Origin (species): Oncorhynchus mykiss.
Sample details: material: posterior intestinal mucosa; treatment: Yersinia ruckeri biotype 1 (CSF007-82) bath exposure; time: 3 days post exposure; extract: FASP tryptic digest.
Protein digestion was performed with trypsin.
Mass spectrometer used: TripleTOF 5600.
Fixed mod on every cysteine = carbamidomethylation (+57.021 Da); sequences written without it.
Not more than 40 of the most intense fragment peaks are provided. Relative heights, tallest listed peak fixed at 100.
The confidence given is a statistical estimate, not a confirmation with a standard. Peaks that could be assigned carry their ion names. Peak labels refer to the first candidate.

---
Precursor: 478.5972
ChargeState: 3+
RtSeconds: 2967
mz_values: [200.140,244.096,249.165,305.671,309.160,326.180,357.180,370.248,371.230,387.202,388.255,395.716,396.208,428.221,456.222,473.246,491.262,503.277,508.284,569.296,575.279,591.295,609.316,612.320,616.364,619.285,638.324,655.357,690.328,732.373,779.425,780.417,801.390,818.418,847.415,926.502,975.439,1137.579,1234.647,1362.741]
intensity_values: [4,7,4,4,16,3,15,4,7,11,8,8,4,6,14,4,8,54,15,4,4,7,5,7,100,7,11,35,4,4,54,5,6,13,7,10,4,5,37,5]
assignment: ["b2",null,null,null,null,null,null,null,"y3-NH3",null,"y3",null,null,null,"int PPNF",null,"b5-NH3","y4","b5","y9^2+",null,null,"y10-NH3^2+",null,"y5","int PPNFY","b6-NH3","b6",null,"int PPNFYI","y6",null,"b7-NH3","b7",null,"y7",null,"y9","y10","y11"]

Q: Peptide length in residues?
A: 12 residues in total.

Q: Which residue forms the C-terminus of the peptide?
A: The residue is lysine (K).

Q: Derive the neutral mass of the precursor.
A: 1432.770 Da, found by subtracting 1.00728 from the m/z and multiplying the difference by 3.

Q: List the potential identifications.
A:
1) AKPPNFYIDQIK (0.99)

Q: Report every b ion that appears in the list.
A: b2, b5, b6 and b7.